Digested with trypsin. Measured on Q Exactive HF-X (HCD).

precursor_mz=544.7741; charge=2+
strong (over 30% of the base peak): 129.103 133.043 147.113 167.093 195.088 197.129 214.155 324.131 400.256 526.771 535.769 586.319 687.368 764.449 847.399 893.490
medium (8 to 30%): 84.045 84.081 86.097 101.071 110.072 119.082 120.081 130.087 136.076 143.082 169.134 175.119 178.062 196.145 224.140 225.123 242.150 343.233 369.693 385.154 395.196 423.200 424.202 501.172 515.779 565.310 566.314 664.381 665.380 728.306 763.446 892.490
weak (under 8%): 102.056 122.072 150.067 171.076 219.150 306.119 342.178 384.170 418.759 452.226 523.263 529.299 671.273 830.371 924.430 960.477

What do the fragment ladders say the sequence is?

The precursor's neutral mass is 1087.534 Da, given m/z 544.7741 and charge 2+.

Beginning at water plus a proton (19.018), read the y ions from the C-terminus:
y1 147.113: +128.095 = K
y3 343.233: +196.120 = possibly P + V (order not shown)
y4 400.256: +57.023 = G
y5 529.299: +129.043 = E
y6 586.319: +57.020 = G
y7 687.368: +101.049 = T
y8 847.399: +160.031 = C(+57.02)
y9 960.477: +113.078 = L/I
The whole peptide (MH+) lies 128.06 above the last y ion, matching Q

Sequence with mass gaps: QLC[Carbamidomethyl]TGEG<196.120>K. Mass does not tell L from I, so L stands for either.

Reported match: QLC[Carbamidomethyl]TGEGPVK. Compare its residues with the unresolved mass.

Gap 196.120 -> PV (196.121)
Its calculated mass is 1087.533 Da, and the precursor gives 1087.534.

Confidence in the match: very high, 99%
Ion assignments:
- y1, 147.113
- y3, 343.233
- y4, 400.256
- y5, 529.299
- y6, 586.319
- y7, 687.368
- y8, 847.399
- y8^2, 424.202
- y9, 960.477
- b2, 242.150
- y1-H2O, 129.103
- y1-NH3, 130.087
- y8-NH3, 830.371
- b2-H2O, 224.140
- b2-NH3, 225.123
- b3-H2O, 384.170
- b3-NH3, 385.154
- b7-H2O, 728.306
- b9-H2O, 924.430
- a1, 101.071
- a2, 214.155
- parent-H2O^2, 535.769
- PV-CO internal, 169.134
- PV internal, 197.129
- imm. E-H2O, 84.045
- imm. K-NH3, 84.081
- imm. L/I, 86.097
- imm. E, 102.056
- imm. C(cam), 133.043